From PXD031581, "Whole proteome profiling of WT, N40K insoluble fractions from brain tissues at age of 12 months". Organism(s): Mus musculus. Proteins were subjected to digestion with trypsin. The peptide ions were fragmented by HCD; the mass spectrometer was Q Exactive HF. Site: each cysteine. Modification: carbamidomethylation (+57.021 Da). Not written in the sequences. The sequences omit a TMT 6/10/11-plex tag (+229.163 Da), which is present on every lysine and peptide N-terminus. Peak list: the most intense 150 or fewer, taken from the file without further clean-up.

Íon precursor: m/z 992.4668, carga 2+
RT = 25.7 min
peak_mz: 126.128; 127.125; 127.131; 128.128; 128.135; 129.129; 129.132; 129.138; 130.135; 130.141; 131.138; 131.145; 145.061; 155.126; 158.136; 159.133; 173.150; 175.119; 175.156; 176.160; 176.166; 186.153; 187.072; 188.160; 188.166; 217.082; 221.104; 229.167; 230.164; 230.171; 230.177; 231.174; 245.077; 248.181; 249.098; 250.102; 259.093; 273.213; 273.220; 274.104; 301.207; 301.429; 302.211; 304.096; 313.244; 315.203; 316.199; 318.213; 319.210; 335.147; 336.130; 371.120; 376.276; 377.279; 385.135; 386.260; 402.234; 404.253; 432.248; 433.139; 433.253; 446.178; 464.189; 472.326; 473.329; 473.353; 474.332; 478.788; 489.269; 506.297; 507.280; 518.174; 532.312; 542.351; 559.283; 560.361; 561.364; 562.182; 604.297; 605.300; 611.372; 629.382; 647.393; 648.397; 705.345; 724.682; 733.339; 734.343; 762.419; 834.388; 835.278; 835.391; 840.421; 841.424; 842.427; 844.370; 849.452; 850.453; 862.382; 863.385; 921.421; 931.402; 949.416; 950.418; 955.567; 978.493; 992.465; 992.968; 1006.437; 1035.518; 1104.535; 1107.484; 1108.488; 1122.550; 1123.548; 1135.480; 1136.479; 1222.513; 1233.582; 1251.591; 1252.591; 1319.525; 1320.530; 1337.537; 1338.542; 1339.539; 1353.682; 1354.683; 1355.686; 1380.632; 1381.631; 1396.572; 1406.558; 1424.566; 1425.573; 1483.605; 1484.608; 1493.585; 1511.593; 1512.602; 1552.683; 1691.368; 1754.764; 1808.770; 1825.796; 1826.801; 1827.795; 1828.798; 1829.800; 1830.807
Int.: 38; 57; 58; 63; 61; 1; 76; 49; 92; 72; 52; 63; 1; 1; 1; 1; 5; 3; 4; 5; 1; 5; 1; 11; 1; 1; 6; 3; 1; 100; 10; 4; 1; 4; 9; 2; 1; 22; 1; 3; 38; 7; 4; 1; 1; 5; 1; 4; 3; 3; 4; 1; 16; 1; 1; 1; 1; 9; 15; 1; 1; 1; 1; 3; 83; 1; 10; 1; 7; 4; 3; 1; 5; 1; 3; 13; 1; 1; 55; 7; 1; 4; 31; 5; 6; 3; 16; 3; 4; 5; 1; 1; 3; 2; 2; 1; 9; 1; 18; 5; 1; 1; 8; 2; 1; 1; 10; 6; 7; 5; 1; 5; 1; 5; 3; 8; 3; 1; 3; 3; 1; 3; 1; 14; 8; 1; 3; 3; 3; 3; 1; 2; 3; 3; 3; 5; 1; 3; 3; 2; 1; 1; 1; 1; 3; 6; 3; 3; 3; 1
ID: AMGDEESGESDSSPK (0.99)
Theoretical neutral mass: 1982.9145 Da
Backbone bonds with an ion: 14 of 14
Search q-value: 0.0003
Source protein: Disks large-associated protein 2 (Dlgap2, Q8BJ42)
Protein positions: 444-458
Taxon: Mus musculus
Stretches of unproven order: none
Ions assigned: tag reporter at 126.128, tag reporter at 127.125, tag reporter at 127.131, tag reporter at 128.128, tag reporter at 128.135, tag reporter at 129.129, tag reporter at 129.132, tag reporter at 129.138, tag reporter at 130.135, tag reporter at 130.141, tag reporter at 131.138, tag reporter at 131.145, internal-SG at 145.061, internal-GE at 187.072, internal-ES at 217.082, intact tag at 230.171, intact tag M+1 at 231.174, internal-DE at 245.077, internal-EE at 259.093, a1+ at 273.213, internal-ESG at 274.104, b1+ at 301.207, b1+ M+1 at 302.211, internal-MGD at 304.096, y1+ at 376.276, y1+ M+1 at 377.279, a2+ at 404.253, b2+ at 432.248, internal-MGDE at 433.139, b2+ M+1 at 433.253, y2+ at 473.329, y2+ M+1 at 474.332, b3+ at 489.269, y3-H2O+ at 542.351, y3+ at 560.361, y3+ M+1 at 561.364, b4+ at 604.297, b4+ M+1 at 605.300, y4-H2O+ at 629.382, y4+ at 647.393, y4+ M+1 at 648.397, a5+ at 705.345, b5+ at 733.339, b5+ M+1 at 734.343, y5+ at 762.419, a6+ at 834.388, a6+ M+1 at 835.391, b6-H2O+ at 844.370, y6+ at 849.452, y6+ M+1 at 850.453, b6+ at 862.382, b6+ M+1 at 863.385, a7+ at 921.421, b7-H2O+ at 931.402, b7+ at 949.416, b7+ M+1 at 950.418, y7+ at 978.493, parent++ at 992.465, parent++ M+1 at 992.968, b8+ at 1006.437, y8+ at 1035.518, y9-H2O+ at 1104.535, a9+ at 1107.484, a9+ M+1 at 1108.488, y9+ at 1122.550, y9+ M+1 at 1123.548, b9+ at 1135.480, b9+ M+1 at 1136.479, b10+ at 1222.513, y10-H2O+ at 1233.582, y10+ at 1251.591, y10+ M+1 at 1252.591, b11-H2O+ at 1319.525, b11-H2O+ M+1 at 1320.530, b11+ at 1337.537, b11+ M+1 at 1338.542, b11+ M+2 at 1339.539, y11+ at 1380.632, y11+ M+1 at 1381.631, a12+ at 1396.572, b12-H2O+ at 1406.558, b12+ at 1424.566, b12+ M+1 at 1425.573, a13+ at 1483.605, a13+ M+1 at 1484.608, b13-H2O+ at 1493.585, b13+ at 1511.593, b13+ M+1 at 1512.602, y13+ at 1552.683